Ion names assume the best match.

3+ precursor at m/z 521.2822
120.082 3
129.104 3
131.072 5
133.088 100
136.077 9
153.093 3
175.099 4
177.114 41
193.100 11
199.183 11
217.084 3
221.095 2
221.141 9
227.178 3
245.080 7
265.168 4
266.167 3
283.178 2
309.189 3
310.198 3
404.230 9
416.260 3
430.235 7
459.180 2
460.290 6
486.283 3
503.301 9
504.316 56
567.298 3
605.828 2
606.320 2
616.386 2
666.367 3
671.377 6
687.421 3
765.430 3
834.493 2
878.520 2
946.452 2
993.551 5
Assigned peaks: 193.100 a2, 136.077 Y immonium, 503.301 y5, 404.230 y4, 671.377 y12²⁺, 687.421 y7, 120.082 F immonium, 486.283 y9²⁺, 606.320 y11-NH3²⁺, 834.493 y8, 616.386 y6, 946.452 b8, 221.095 b2, 605.828 y11-H2O²⁺
Interpretation: GYLQEHFAIVGTAR
Posterior probability: 0.99
Mods: none; Elemental formula: C71H108N20O20; Monoisotopic mass: 1560.8049 Da; Precursor mass error: +12.7 ppm; Bond coverage: 7 of 13; Measured neutral mass: 1560.825 Da
Likely co-fragmented peptide: IIDEVDLVVHPGEK, charge 3, m/z 521.63; its peaks: 227.178 b2, 430.235 y4, 567.298 y5, 666.367 y6, 878.520 y8, 993.551 y9

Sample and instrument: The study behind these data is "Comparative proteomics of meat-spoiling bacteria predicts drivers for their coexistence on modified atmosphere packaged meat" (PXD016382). Sample conditions: material: bacterial cells; medium: meat simulation medium; time: exponential growth phase. The protein sample was treated with trypsin for digestion. Note that the data were acquired on Q Exactive HF-X with HCD fragmentation.